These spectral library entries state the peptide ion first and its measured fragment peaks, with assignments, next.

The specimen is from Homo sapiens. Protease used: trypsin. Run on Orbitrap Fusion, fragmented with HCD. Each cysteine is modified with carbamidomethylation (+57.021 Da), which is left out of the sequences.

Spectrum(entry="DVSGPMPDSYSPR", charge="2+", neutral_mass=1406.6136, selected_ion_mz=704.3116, peaks=[(120.080, 4), (127.086, 3, "int. GP-CO"), (129.102, 5), (130.086, 2), (136.075, 2, "Imm-Y"), (143.117, 3), (147.112, 3), (153.102, 3), (155.080, 4, "int. GP"), (157.133, 2), (169.096, 3), (173.129, 3), (173.425, 2), (173.453, 3), (175.119, 2, "y1"), (185.128, 4), (187.091, 2), (187.108, 28, "a2"), (189.086, 2), (201.106, 8), (202.081, 2), (213.087, 3, "int. PD"), (215.103, 9, "b2"), (226.118, 2), (228.098, 8), (230.114, 2), (231.097, 4), (242.114, 12, "int. SGP"), (244.165, 5), (246.108, 3), (254.112, 3), (259.139, 2), (272.124, 2), (272.169, 4, "y2"), (284.124, 3, "b3-H2O"), (297.155, 7), (315.204, 2), (326.170, 3), (331.198, 3), (341.144, 2, "b4-H2O"), (355.159, 2), (359.204, 4, "y3"), (375.167, 5), (378.164, 2), (397.215, 7), (398.206, 2), (411.191, 11, "y7^2+"), (415.220, 7), (456.206, 2, "b5"), (474.236, 4), (510.293, 5), (517.278, 3), (518.277, 3), (519.273, 3), (522.272, 2, "y4"), (545.270, 7), (553.755, 2, "y10^2+"), (560.247, 2), (599.252, 2), (602.356, 2), (609.300, 25, "y5"), (614.355, 2), (616.296, 2), (630.271, 2), (641.805, 3), (686.375, 2), (721.345, 3), (723.327, 2), (723.835, 2), (724.332, 6, "y6"), (731.311, 2), (731.841, 2), (733.336, 2), (780.356, 5), (780.853, 7), (788.437, 12), (789.431, 17), (790.451, 2), (803.353, 3, "y7-H2O"), (804.348, 3, "y7-NH3"), (808.361, 2), (821.379, 100, "y7"), (825.919, 2), (859.468, 6), (860.475, 7), (861.466, 2), (909.424, 3), (916.478, 5), (917.470, 3), (939.479, 4), (952.416, 9, "y8"), (953.432, 3), (991.508, 2), (1047.525, 3), (1048.534, 9), (1049.479, 26, "y9"), (1106.492, 12, "y10"), (1148.575, 2), (1161.595, 2), (1193.525, 17, "y11")])
Certainty: 0.99

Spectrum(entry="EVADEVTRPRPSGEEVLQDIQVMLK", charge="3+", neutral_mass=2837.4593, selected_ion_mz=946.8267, peaks=[(120.080, 22), (120.535, 4), (129.102, 24, "y1-H2O"), (130.086, 8, "y1-NH3"), (136.075, 22), (147.112, 28, "y1"), (159.091, 13), (163.112, 12), (169.133, 6), (173.091, 10), (173.128, 17), (173.422, 10), (173.455, 11), (173.920, 5), (180.692, 5), (181.660, 5), (183.112, 8), (183.149, 8), (189.086, 8), (197.130, 7), (201.124, 40, "a2"), (229.117, 22, "b2"), (242.149, 8, "int. LQ"), (244.165, 14), (245.076, 8, "int. DE"), (260.197, 25, "y2"), (261.125, 8), (357.178, 9, "int. LQD"), (358.160, 7, "int. EEV"), (391.237, 18, "y3"), (490.309, 9, "y4"), (554.769, 7), (566.365, 17), (590.300, 7), (697.334, 10), (727.007, 7), (731.450, 11, "y6"), (808.751, 8), (809.099, 18), (826.896, 15, "b15^2+"), (847.921, 7), (867.434, 18, "b16-H2O^2+"), (876.435, 26, "b16^2+"), (876.928, 31), (900.422, 9), (904.151, 8), (932.978, 26, "b17^2+"), (940.833, 13, "p-H2O^3+"), (941.156, 14, "p-NH3^3+"), (959.452, 11), (973.595, 13), (997.003, 9, "b18^2+"), (997.500, 16, "b9"), (1046.012, 15, "b19-NH3^2+"), (1046.527, 8), (1054.520, 100, "b19^2+"), (1111.070, 20, "b20^2+"), (1111.558, 48), (1112.545, 11), (1161.585, 11), (1175.097, 48, "b21^2+"), (1210.617, 19), (1224.623, 28, "b22^2+"), (1276.645, 20), (1277.631, 9), (1290.159, 29, "b23^2+"), (1333.676, 15), (1347.183, 18)])
Certainty: 0.98

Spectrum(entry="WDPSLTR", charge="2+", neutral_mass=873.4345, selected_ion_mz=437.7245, peaks=[(120.081, 4), (129.102, 4), (130.065, 22), (132.081, 4), (136.076, 2), (143.118, 5), (147.113, 2), (150.059, 2), (157.097, 2, "int. PS-CO"), (158.092, 4, "y1-NH3"), (159.092, 21, "Imm-W"), (167.080, 1, "int. PS-H2O"), (167.094, 2), (170.060, 17), (171.113, 1), (173.129, 3, "int. SL-CO"), (175.119, 16, "y1"), (185.074, 1), (185.091, 4, "int. PS"), (187.088, 2), (187.108, 2), (197.129, 1), (199.181, 2), (201.123, 2, "int. SL"), (202.086, 10), (213.104, 1), (214.098, 6), (215.081, 4), (216.133, 1), (225.099, 6), (225.123, 1), (229.097, 1), (256.108, 2), (257.091, 3), (259.141, 5, "y2-NH3"), (262.153, 1), (272.173, 1), (274.119, 1, "a2"), (276.169, 4, "y2"), (280.165, 3, "int. PSL-H2O"), (285.087, 23), (287.171, 10, "y5^2+"), (294.155, 1), (298.175, 2, "int. PSL"), (302.115, 1, "b2"), (306.165, 1), (327.166, 1), (333.188, 2), (338.183, 4), (363.201, 3), (367.245, 1), (372.225, 2, "y3-NH3"), (373.183, 1), (377.190, 1), (381.212, 2), (389.251, 7, "y3"), (390.206, 3), (395.204, 3), (399.222, 2, "int. PSLT"), (420.219, 4), (458.271, 2, "y4-H2O"), (459.260, 1, "y4-NH3"), (466.276, 1), (476.283, 28, "y4"), (478.224, 5), (486.267, 2), (495.304, 6), (503.293, 6), (514.288, 1), (524.262, 2), (529.311, 1), (536.318, 1), (555.326, 6, "y5-H2O"), (556.316, 6), (566.380, 8), (573.336, 100, "y5"), (591.309, 5), (594.375, 4), (602.361, 3), (659.373, 2), (665.364, 2), (673.395, 1), (680.391, 1), (688.364, 6, "y6"), (697.419, 3), (704.397, 4), (705.391, 2), (710.364, 1), (725.410, 1), (747.393, 1), (760.362, 2), (877.332, 1)])
Certainty: 0.99

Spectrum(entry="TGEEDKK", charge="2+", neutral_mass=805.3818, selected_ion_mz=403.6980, peaks=[(123.332, 3), (126.863, 3), (129.092, 7), (129.102, 100, "y1-H2O"), (130.087, 25, "y1-NH3"), (131.081, 33, "a2"), (141.065, 12, "b2-H2O"), (141.405, 3), (147.113, 29, "y1"), (149.044, 3), (159.077, 52, "b2"), (167.696, 3), (167.839, 3), (175.118, 10), (177.921, 3), (187.071, 27, "int. GE"), (218.150, 6), (226.118, 24), (241.082, 12), (244.129, 29, "int. DK"), (245.078, 6, "int. ED"), (254.074, 5), (257.197, 16, "y2-H2O"), (258.181, 9, "y2-NH3"), (270.108, 7, "b3-H2O"), (275.208, 59, "y2"), (288.120, 4, "b3"), (312.178, 13), (315.656, 11, "y5-H2O^2+"), (337.150, 11), (355.160, 6, "int. EDK-H2O"), (356.112, 5), (361.667, 5), (370.904, 4), (373.169, 6, "int. EDK"), (375.238, 6), (390.235, 19, "y3"), (392.352, 4), (417.174, 5), (431.138, 9), (501.267, 16, "y4-H2O"), (502.206, 5), (516.298, 6), (519.279, 27, "y4"), (577.247, 8), (588.275, 19), (630.310, 8, "y5-H2O"), (648.319, 23, "y5"), (649.331, 9), (660.290, 5, "b6"), (669.311, 6), (678.309, 6), (687.331, 12, "y6-H2O"), (705.341, 69, "y6")])
Certainty: 0.99

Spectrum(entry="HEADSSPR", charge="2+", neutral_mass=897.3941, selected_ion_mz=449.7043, peaks=[(126.939, 2), (129.065, 6), (129.102, 17), (129.111, 4), (130.086, 3), (138.065, 3), (140.081, 3), (141.310, 3), (141.430, 3), (143.411, 2), (147.112, 7), (149.044, 3), (150.468, 2), (153.770, 3), (168.658, 3), (175.118, 11, "y1"), (176.081, 5), (194.092, 8), (212.102, 4), (212.139, 4), (221.103, 10), (222.656, 4), (239.114, 38, "a2"), (240.096, 4), (244.162, 3), (249.098, 17, "b2-H2O"), (250.080, 4), (255.146, 35, "y2-NH3"), (257.161, 3), (267.108, 38, "b2"), (268.511, 3), (272.171, 8, "y2"), (320.135, 8, "b3-H2O"), (351.130, 4), (359.202, 6, "y3"), (361.028, 4), (363.024, 6), (368.154, 3), (371.771, 3), (385.219, 4), (428.228, 5, "y4-H2O"), (431.223, 5), (431.694, 5), (446.236, 78, "y4"), (453.175, 8, "b4"), (501.133, 4), (561.266, 15, "y5"), (609.224, 3, "b6-H2O"), (632.300, 86, "y6"), (671.323, 3), (743.332, 8, "y7-H2O"), (761.343, 100, "y7")])
Certainty: 0.99